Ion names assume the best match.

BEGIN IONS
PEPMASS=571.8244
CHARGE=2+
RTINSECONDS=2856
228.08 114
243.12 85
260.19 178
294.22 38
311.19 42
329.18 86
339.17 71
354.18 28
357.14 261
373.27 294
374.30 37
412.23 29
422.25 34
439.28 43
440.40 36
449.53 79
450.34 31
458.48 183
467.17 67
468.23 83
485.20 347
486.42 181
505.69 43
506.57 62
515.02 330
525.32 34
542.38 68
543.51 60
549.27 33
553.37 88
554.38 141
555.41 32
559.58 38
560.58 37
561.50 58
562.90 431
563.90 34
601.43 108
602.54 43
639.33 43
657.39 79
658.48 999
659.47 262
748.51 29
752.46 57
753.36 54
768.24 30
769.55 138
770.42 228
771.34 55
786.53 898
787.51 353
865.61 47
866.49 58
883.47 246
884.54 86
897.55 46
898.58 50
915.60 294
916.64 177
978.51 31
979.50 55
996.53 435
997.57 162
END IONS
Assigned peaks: {"260.19": "y2+", "373.27": "y3+", "486.42": "y4+", "601.43": "y5+", "658.48": "y6+", "786.53": "y7+", "915.60": "y8+", "458.48": "y8++", "515.02": "y9++", "228.08": "b3+", "357.14": "b4+", "485.20": "b5+", "542.38": "b6+", "657.39": "b7+", "770.42": "b8+", "883.47": "b9+", "996.53": "b10+", "243.12": "y2-NH3+", "769.55": "y7-NH3+", "897.55": "y8-H2O+", "898.58": "y8-NH3+", "339.17": "b4-H2O+", "467.17": "b5-H2O+", "468.23": "b5-NH3+", "525.32": "b6-NH3+", "639.33": "b7-H2O+", "752.46": "b8-H2O+", "866.49": "b9-NH3+", "978.51": "b10-H2O+", "979.50": "b10-NH3+", "329.18": "a4+", "562.90": "prec-H2O++", "374.30": "y3+ isotope", "602.54": "y5+ isotope", "659.47": "y6+ isotope", "771.34": "b8+ isotope", "787.51": "y7+ isotope", "884.54": "b9+ isotope", "916.64": "y8+ isotope", "997.57": "b10+ isotope"}
Best match: GGLEQGDIIIK (prob. 0.99)
Modified residues: none; Monoisotopic mass: 1141.6343 Da; Share of listed intensity explained: 87%; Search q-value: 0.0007; Measured neutral mass: 1141.634 Da; Stretches of unproven order: none

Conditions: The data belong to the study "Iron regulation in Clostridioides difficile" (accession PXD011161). Sample: Clostridioides difficile 050-P50-2011. The sample: material: cells (cytoplasmic proteome); genotype: wild type; treatment: high iron; dose: 15 µM iron; time: exponential growth phase; medium: Clostridium difficile minimal medium (CDMM). Proteins were digested with trypsin. The fragmentation method was CID, and the measurements were made on LTQ Orbitrap Elite. Expect fragment mass errors of up to 0.5 m/z.